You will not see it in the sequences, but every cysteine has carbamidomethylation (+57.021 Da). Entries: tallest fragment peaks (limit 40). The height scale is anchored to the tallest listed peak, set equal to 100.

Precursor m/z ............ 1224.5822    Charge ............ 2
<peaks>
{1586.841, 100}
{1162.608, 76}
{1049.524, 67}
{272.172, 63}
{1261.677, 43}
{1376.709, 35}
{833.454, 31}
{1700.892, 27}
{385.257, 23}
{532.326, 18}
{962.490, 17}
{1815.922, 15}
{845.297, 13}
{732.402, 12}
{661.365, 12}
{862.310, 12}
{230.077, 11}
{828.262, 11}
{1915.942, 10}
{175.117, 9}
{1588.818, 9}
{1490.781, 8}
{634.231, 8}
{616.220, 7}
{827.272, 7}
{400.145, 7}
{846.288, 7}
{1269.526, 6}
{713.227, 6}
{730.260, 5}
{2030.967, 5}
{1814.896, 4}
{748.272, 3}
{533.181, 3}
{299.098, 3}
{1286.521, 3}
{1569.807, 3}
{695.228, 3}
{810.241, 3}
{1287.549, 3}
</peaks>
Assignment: NDSTDTNNPLDVLSETAEFIPR
Assignment confidence: very strong
Mods: none | Elemental formula: C103H162N28O41 | Calculated monoisotopic mass: 2447.1452 Da | Precursor mass error: +1.9 ppm | Bonds covered: 18 of 21 | Organism: Sordaria macrospora
Annotation:
175.117	y_1
272.172	y_2
385.257	y_3
532.326	y_4
661.365	y_5
732.402	y_6
833.454	y_7
962.490	y_8
1049.524	y_9
1162.608	y_10
1261.677	y_11
1376.709	y_12
1586.841	y_14
1700.892	y_15
1814.896	y_16
1915.942	y_17
2030.967	y_18
230.077	b_2
533.181	b_5
634.231	b_6
748.272	b_7
862.310	b_8
1569.807	y_14-NH3
299.098	b_3-H2O
400.145	b_4-H2O
616.220	b_6-H2O
730.260	b_7-H2O
845.297	b_8-NH3
1269.526	b_12-NH3

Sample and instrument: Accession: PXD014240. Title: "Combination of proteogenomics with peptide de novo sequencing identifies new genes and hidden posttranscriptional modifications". Organism of origin: Sordaria macrospora. The sample: strain: R19027 (wild type); genotype: wild type; genome: PRJNA391581; material: mycelium; time: 7 days; medium: BMM liquid medium; method: trypsin digestion, pH 8. Peptides were generated by digestion with trypsin.